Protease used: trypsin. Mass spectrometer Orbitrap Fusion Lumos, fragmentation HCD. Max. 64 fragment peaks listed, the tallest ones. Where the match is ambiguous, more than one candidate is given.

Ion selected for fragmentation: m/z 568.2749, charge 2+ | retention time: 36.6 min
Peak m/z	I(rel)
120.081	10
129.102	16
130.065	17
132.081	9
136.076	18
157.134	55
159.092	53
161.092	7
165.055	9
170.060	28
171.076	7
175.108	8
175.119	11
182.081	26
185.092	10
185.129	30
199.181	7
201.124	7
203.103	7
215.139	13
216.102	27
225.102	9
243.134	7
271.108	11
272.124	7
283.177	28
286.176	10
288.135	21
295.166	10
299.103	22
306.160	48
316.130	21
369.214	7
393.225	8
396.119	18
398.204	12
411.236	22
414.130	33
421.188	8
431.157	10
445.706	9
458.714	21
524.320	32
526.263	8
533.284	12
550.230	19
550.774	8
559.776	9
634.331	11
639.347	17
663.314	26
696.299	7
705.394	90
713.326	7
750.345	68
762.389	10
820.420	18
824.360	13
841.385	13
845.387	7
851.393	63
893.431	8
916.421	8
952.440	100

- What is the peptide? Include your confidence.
  WEDPGKQLY
How sure: 0.98

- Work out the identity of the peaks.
  182.081 is y1 +Y, 295.166 is y2 +L, 705.394 is y6, 820.420 is y7 +D, 316.130 is b2 +WE, 431.157 is b3 +D, 713.326 is b6 +PGK, 841.385 is b7 +Q, 696.299 is b6-17, 824.360 is b7-17, 288.135 is a2, 283.177 is int. PGK, 398.204 is int. DPGK, 411.236 is int. PGKQ, 524.320 is int. PGKQL, 136.076 is imm. Y, 159.092 is imm. W